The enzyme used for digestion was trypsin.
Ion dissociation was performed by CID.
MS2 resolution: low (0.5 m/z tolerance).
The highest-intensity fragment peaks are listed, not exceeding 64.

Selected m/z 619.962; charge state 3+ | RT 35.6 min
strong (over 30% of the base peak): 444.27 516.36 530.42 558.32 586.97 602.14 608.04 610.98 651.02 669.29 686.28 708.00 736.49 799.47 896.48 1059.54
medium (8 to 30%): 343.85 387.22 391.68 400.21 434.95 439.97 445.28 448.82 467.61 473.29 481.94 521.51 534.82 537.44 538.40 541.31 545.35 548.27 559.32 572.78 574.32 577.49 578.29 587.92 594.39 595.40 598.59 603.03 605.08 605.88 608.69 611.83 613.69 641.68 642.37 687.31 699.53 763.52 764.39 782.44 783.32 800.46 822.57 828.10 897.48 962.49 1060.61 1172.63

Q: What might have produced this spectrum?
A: VDTEHSNIYLQNGPDR, 99%

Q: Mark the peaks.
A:
y6 2+	343.85
y3	387.22
y7 2+	400.21
y4	444.27
b8 2+	448.82
y8 2+	481.94
b9 2+	530.42
y5-NH3	541.31
y5	558.32
y5 iso1	559.32
b10 2+	586.97
b11 2+	651.02
b6	669.29
y6	686.28
y6 iso1	687.31
b12 2+	708.00
b13 2+	736.49
y7-NH3	782.44
y7	799.47
y7 iso1	800.46
y14 2+	822.57
b8	896.48
b8 iso1	897.48
y8	962.49
b9	1059.54
b9 iso1	1060.61
b10	1172.63

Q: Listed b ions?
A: b6, b8, b9, b10, b11, b12 and b13.

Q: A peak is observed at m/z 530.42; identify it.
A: The signal at m/z 530.42 corresponds to b9 2+, namely the first 9 residues (VDTEHSNIY), charge 2+.

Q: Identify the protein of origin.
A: Ceruloplasmin (CP, P00450), residues 47 to 62.